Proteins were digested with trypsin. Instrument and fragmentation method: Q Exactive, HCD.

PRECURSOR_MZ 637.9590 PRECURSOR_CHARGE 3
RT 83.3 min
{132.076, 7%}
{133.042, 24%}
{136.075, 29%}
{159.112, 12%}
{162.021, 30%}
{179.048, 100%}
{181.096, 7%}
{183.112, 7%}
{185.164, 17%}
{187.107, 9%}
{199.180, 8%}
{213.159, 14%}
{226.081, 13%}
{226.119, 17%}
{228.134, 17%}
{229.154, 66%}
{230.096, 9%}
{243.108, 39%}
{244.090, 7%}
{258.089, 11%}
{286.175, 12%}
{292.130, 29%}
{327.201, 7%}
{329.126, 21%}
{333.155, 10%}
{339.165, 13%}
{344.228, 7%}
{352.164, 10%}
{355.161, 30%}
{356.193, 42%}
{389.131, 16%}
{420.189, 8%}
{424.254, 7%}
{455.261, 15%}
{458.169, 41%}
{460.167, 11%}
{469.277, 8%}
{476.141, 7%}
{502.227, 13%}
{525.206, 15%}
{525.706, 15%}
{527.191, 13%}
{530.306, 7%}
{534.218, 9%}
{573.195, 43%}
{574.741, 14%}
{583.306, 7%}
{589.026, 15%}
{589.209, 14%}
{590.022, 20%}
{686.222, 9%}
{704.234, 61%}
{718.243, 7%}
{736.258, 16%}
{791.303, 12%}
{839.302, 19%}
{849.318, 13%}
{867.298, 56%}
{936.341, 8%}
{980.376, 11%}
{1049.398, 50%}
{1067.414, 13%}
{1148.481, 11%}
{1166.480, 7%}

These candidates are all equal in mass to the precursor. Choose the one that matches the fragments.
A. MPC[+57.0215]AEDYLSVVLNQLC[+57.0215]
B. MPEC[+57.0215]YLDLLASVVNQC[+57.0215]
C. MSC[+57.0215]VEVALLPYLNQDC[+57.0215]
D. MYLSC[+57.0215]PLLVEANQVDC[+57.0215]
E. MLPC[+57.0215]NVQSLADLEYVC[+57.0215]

A, namely MPC[+57.0215]AEDYLSVVLNQLC[+57.0215]. The b and y ion matches total 11 for A, 1 for B, 1 for C, 1 for D and 1 for E.

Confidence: 99%
Labelled peaks:
immonium C(cam) 133.042
immonium Y 136.075
y(1) 179.048
int(SVV) 286.175
y(2) 292.130
int(VLN) 327.201
int(PC[+57.0215]A) 329.126
int(LNQ) 356.193
b(3) 389.131
y(3) 420.189
int(VLNQ) 455.261
int(PC[+57.0215]AE) 458.169
b(4) 460.167
int(LNQL) 469.277
int(C[+57.0215]AED) 476.141
int(PC[+57.0215]AED) 573.195
b(5) 589.209
b(6)-H2O 686.222
b(6) 704.234
int(PC[+57.0215]AEDY) 736.258
a(7) 839.302
b(7) 867.298
b(8) 980.376
b(9)-H2O 1049.398
b(9) 1067.414
b(10)-H2O 1148.481
b(10) 1166.480